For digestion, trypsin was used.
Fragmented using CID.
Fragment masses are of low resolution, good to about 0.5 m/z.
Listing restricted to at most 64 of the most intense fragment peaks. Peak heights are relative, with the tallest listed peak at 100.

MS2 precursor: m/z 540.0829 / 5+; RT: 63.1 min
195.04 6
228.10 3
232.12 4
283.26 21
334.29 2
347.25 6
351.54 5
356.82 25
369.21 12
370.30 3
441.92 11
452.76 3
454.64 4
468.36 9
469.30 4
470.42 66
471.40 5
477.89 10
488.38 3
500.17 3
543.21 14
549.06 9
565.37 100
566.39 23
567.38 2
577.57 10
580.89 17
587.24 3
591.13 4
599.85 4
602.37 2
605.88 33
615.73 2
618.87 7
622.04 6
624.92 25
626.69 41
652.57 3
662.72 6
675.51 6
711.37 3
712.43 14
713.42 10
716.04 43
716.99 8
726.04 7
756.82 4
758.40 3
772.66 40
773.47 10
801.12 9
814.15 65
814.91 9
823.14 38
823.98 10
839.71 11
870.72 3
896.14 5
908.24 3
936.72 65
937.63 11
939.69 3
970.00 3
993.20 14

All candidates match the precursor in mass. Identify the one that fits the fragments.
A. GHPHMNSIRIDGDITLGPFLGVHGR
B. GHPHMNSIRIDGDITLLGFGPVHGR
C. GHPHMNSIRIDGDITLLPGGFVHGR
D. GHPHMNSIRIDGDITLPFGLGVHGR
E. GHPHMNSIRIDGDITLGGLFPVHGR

Answer: E
In terms of matched b and y ions, the counts are 19 for A, 20 for B, 17 for C, 17 for D and 28 for E.

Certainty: 0.99
Fragment ions:
232.12 y_2
369.21 y_3
468.36 y_4
565.37 y_5
283.26 y_5++
712.43 y_6
356.82 y_6++
441.92 y_8++
939.69 y_9
470.42 y_9++
577.57 y_11++
195.04 b_2
716.04 b_13++
477.89 b_13+++
772.66 b_14++
823.14 b_15++
549.06 b_15+++
908.24 b_17++
605.88 b_17+++
936.72 b_18++
993.20 b_19++
814.15 b_15-H2O++
624.92 b_18+++ or y_12-H2O++
370.30 y_3 13C
566.39 y_5 13C